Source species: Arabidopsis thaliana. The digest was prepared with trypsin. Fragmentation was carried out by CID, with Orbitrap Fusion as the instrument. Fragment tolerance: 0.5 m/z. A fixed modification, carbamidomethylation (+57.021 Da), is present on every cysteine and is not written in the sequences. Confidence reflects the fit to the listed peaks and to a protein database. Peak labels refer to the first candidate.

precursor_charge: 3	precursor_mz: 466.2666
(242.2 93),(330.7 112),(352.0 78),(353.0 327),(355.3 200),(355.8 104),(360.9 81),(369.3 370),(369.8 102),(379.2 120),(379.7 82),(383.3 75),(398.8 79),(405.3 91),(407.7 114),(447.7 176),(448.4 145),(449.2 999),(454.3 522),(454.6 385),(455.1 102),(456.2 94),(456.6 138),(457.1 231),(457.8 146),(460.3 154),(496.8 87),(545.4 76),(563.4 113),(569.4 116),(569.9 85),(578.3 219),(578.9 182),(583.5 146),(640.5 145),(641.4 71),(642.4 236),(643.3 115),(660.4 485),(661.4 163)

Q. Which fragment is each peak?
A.
* 660.4 = y6
* 369.3 = b7^2
* 642.4 = y12^2 or y6-H2O
* 578.3 = y11^2
* 355.3 = b3
* 661.4 = y6+i
* 583.5 = b5
* 640.5 = b6
* 379.2 = y7^2
* 563.4 = y5
* 330.7 = y6^2
* 242.2 = b2
* 405.3 = y3
* 496.8 = b10^2
* 398.8 = y8-H2O^2
* 545.4 = y5-H2O
* 641.4 = b6+i

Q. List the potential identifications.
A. IKILDGPPGTTER [99%]

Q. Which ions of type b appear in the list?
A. b2, b3, b5, b6, b7 and b10.